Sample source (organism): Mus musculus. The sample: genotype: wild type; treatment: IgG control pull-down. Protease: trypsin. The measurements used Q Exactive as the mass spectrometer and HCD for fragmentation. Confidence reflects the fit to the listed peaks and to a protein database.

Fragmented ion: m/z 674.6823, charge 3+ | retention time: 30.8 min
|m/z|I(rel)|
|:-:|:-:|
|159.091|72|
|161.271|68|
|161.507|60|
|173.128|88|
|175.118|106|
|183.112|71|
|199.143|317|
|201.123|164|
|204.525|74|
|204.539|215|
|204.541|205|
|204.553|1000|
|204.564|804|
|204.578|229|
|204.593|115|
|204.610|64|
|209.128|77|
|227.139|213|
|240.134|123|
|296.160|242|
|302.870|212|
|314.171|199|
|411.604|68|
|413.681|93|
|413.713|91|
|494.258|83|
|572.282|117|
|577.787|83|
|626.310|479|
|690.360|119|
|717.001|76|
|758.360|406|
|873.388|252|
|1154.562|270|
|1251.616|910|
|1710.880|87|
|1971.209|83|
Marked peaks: immonium W 159.091, SL-CO internal 173.128, y1+ 175.118, SL-H2O internal 183.112, a2+ 199.143, SL internal 201.123, b2-H2O+ 209.128, b2+ 227.139, b3-H2O+ 296.160, b3+ 314.171, PPAID internal 494.258, y4+ 572.282, y9++ 577.787, y10++ 626.310, y11++ 690.360, y5+ 758.360, y6+ 873.388, y9+ 1154.562, y10+ 1251.616
Top hit: (ac)-LASLSEKPPAIDWAYYR
Assignment confidence: 99%
Theoretical neutral mass: 2021.0258 Da
Precursor mass error: -0.4 ppm
Bond coverage: 9 of 16
From protein: ATP synthase peripheral stalk subunit d, mitochondrial (Atp5pd, Q9DCX2)
Protein positions: 42-58
Species: Mus musculus